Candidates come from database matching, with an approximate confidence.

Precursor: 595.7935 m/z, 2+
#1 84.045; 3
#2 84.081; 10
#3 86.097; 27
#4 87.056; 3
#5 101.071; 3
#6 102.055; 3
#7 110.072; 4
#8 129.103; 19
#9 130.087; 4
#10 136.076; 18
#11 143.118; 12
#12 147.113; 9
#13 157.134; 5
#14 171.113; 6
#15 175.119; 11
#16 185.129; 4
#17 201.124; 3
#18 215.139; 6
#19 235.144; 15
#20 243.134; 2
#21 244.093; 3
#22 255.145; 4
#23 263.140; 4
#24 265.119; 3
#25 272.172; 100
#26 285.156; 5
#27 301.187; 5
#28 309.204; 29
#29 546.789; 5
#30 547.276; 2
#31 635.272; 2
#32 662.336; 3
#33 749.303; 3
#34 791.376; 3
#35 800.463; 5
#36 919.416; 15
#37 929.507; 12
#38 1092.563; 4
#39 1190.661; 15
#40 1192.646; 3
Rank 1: VANFDEKDPR (0.55)
Precursor neutral mass: 1189.572 Da
Labelled peaks: y2 (272.172) | b8 (919.416) | a2 (143.118) | y1 (175.119) | immonium K-17 (84.081) | b2 (171.113) | b3 (285.156) | y2-17 (255.145) | immonium N (87.056) | immonium E-18 (84.045) | immonium E (102.055)

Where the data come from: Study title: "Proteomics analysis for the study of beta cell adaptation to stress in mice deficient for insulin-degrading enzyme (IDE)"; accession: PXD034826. Species sampled: Mus musculus. Recorded for this sample: strain: NOD; material: pancreatic islets. Digestion: trypsin. The instrument used was timsTOF. These are deconvoluted peaks, so an ion of higher charge, the precursor included, can appear at its 1+ m/z.